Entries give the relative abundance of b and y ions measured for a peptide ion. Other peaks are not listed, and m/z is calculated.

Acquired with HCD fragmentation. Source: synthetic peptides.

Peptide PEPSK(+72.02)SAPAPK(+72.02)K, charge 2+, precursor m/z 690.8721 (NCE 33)
147.11 237 y1
227.10 483 b2
324.16 29 b3
347.23 97 y2
411.19 33 b4
444.28 954 y3
485.78 33 y8^2
515.32 59 y4
577.82 999 y10^2
611.30 39 b5
612.37 669 y5
642.35 90 y11^2
683.41 277 y6
769.37 46 b7
770.44 388 y7
937.46 91 b9
970.56 159 y8
1057.59 208 y9
1154.64 848 y10

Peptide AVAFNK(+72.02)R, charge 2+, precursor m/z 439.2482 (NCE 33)
171.11 306 b2
175.12 231 y1
242.15 42 b3
318.68 24 y4^2
375.24 49 y2
389.22 6 b4
489.28 235 y3
636.35 323 y4
707.38 999 y5
806.45 35 y6

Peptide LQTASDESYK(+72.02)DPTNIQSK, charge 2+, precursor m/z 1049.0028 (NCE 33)
147.11 83 y1
234.14 125 y2
242.15 422 b2
343.20 150 b3
362.20 244 y3
475.29 141 y4
589.33 118 y5
616.29 44 b6
741.36 38 y12^2
787.43 999 y7
902.46 279 y8
1102.57 156 y9
1265.64 79 y10
1352.67 127 y11
1683.77 70 y14

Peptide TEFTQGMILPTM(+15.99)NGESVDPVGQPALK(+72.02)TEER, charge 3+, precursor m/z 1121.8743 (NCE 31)
175.12 118 y1
217.11 3 y3^2
231.10 109 b2
304.16 77 y2
367.69 11 y5^2
378.17 53 b3
424.23 20 y6^2
433.20 50 y3
479.21 24 b4
508.27 275 y8^2
534.25 325 y4
572.30 3 y9^2
607.27 67 b5
650.35 6 y11^2
664.29 52 b6
698.88 224 y12^2
734.37 240 y5
756.39 21 y13^2
795.33 181 b7
847.45 72 y6
908.42 213 b8
918.49 19 y7
942.47 24 y17^2
999.49 8 y18^2
1015.54 999 y8
1021.50 149 b9
1073.01 13 y19^2
1143.60 126 y9
1172.06 184 y21^2
1200.62 412 y10
1228.60 129 y22^2
1299.69 43 y11
1366.64 4 b12
1396.74 416 y12
1480.68 10 b13
1511.77 230 y13
1530.73 4 b28^2
1610.84 45 y14
1697.87 31 y15
1852.85 5 b17
1883.93 8 y17
1997.98 2 y18

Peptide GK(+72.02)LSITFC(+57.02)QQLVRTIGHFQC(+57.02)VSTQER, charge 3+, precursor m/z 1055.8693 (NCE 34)
175.12 105 y1
258.14 156 b2
371.23 14 b3
458.26 999 b4
533.27 5 y4
571.34 148 b5
620.30 9 y5
672.39 37 b6
979.49 7 b8
1006.54 6 b17^2
1235.61 24 b10
1348.69 6 b11
1367.69 7 b23^2
1454.73 6 y24^2
1554.79 114 y25^2
1562.74 13 y13

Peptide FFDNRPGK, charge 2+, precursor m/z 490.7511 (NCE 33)
147.11 31 y1
204.13 22 y2
286.17 35 y5^2
295.14 63 b2
301.19 117 y3
340.66 4 b5^2
343.68 30 y6^2
410.17 23 b3
417.22 167 y7^2
457.29 33 y4
524.21 3 b4
571.33 545 y5
680.32 38 b5
686.36 999 y6
833.43 544 y7

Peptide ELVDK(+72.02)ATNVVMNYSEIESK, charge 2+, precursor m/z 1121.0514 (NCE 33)
147.11 232 y1
234.14 343 y2
243.13 554 b2
342.20 98 b3
363.19 326 y3
457.23 119 b4
476.27 333 y4
605.31 178 y5
657.35 162 b5
692.35 480 y6
728.38 129 b6
829.43 56 b7
855.41 307 y7
943.47 68 b8
969.45 525 y8
1042.54 210 b9
1100.49 889 y9
1141.61 42 b10
1199.56 999 y10
1298.63 342 y11
1412.67 426 y12
1513.72 569 y13
1584.76 409 y14

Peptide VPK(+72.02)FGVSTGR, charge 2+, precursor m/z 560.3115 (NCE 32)
175.12 59 y1
197.13 85 b2
232.14 11 y2
333.19 20 y3
397.24 188 b3
420.22 72 y4
462.25 66 y8^2
510.78 999 y9^2
519.29 40 y5
544.31 32 b4
576.31 288 y6
601.33 24 b5
723.38 443 y7
787.43 1 b7
888.48 2 b8
923.49 211 y8
945.50 1 b9
1020.55 57 y9

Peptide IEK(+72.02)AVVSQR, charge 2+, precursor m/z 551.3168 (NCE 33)
175.12 92 y1
243.13 155 b2
294.68 1 y5^2
303.18 35 y2
330.20 2 y6^2
390.21 293 y3
430.25 95 y7^2
443.25 224 b3
489.28 493 y4
494.77 28 y8^2
514.29 52 b4
588.35 557 y5
613.36 19 b5
659.38 999 y6
712.42 3 b6
859.50 756 y7
988.54 230 y8

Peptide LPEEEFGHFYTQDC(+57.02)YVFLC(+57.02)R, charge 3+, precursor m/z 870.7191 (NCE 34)
175.12 632 y1
211.14 199 b2
335.15 268 y2
340.19 139 b3
448.23 329 y3
469.23 57 b4
470.21 135 b8^2
543.75 69 b9^2
595.30 999 y4
694.37 763 y5
745.34 41 b6
797.35 57 b13^2
802.36 92 b7
857.43 540 y6
877.36 88 b14^2
904.90 77 y13^2
939.42 144 b8
1006.94 54 y15^2
1017.46 633 y7
1086.49 89 b9
1132.49 749 y8
1135.99 89 y17^2
1200.51 124 y18^2
1249.03 90 y19^2
1249.55 125 b10
1260.55 383 y9
1361.60 554 y10
1524.66 460 y11
1671.73 194 y12
1808.79 39 y13

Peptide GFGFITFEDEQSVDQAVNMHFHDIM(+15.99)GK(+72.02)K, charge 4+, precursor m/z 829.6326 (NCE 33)
147.11 297 y1
205.10 665 b2
222.13 81 y5^3
262.12 999 b3
347.23 151 y2
390.20 77 y6^2
404.25 280 y3
409.19 483 b4
522.27 281 b5
551.29 207 y4
600.80 157 y9^2
623.32 109 b6
653.31 150 y16^3
664.37 261 y5
666.32 72 y10^2
723.34 278 y11^2
772.87 573 y12^2
779.40 186 y6
808.39 548 y13^2
846.38 118 b22^3
872.42 290 y14^2
899.43 178 b8
916.46 343 y7
922.41 85 b24^3
929.93 933 y15^2
979.47 403 y16^2
990.43 70 b26^3
1014.46 246 b9
1022.98 649 y17^2
1063.52 279 y8
1087.01 99 y18^2
1143.50 108 b10
1151.53 144 y19^2
1200.58 280 y9
1209.05 111 y20^2
1271.56 80 b11
1273.57 220 y21^2
1326.58 563 b23^2
1331.62 99 y10
1445.67 204 y11
1544.73 83 y12

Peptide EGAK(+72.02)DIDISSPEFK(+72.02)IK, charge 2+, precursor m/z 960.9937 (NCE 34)
147.11 980 y1
187.07 368 b2
260.20 614 y2
458.22 512 b4
460.31 663 y3
573.25 307 b5
607.38 367 y4
731.34 248 b13^2
833.48 999 y6
920.51 505 y7
1007.54 944 y8
1120.62 420 y9
1235.65 889 y10
1348.74 242 y11
1463.76 222 y12

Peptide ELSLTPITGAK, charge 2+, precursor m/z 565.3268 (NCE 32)
147.11 342 y1
218.15 191 y2
243.13 305 b2
275.17 57 y3
330.17 91 b3
376.22 246 y4
489.30 81 y5
544.30 79 b5
586.36 999 y6
687.40 363 y7
800.49 112 y8
887.52 469 y9

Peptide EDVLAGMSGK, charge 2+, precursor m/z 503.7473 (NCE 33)
147.11 458 y1
204.13 188 y2
245.08 496 b2
291.17 422 y3
344.15 160 b3
422.21 115 y4
439.23 69 y9^2
479.23 639 y5
550.27 999 y6
663.35 543 y7
762.42 120 y8
877.44 40 y9